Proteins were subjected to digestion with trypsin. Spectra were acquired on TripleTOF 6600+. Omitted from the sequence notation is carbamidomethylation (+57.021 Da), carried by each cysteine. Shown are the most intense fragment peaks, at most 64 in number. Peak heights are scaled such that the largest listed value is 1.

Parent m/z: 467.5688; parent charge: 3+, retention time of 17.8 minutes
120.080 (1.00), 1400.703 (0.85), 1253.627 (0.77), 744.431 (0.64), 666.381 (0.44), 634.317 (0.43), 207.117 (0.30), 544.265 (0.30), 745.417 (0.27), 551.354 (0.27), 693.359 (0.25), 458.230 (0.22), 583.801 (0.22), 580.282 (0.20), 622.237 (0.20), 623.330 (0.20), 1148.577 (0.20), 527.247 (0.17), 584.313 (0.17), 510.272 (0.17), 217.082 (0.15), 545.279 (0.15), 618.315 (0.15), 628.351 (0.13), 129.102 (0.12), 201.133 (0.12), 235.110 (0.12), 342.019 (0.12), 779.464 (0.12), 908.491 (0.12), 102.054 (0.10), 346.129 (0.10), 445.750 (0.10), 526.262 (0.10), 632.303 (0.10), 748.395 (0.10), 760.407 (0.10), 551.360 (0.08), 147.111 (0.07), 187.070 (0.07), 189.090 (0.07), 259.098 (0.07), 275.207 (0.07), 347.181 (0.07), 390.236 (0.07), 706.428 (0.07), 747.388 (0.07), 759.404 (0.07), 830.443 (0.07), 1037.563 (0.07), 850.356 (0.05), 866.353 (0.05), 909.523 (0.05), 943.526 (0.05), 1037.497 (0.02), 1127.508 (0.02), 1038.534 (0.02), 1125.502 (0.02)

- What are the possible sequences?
  - FSEEEIDYLKK, very strong, 99%

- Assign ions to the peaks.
  y1 = 147.111, y2 = 275.207, y4 = 551.354, y5 = 666.381, y6 = 779.464, y6 2+ = 390.236, y8 = 1037.563, y9 2+ = 583.801, y10 = 1253.627, b2 = 235.110, b5 = 622.237, b7 = 850.356, y1-H2O = 129.102, y7-H2O 2+ = 445.750, y8-H2O 2+ = 510.272, y9-H2O = 1148.577, y10-H2O 2+ = 618.315, int. SE = 217.082, imm(E) = 102.054, imm(F) = 120.080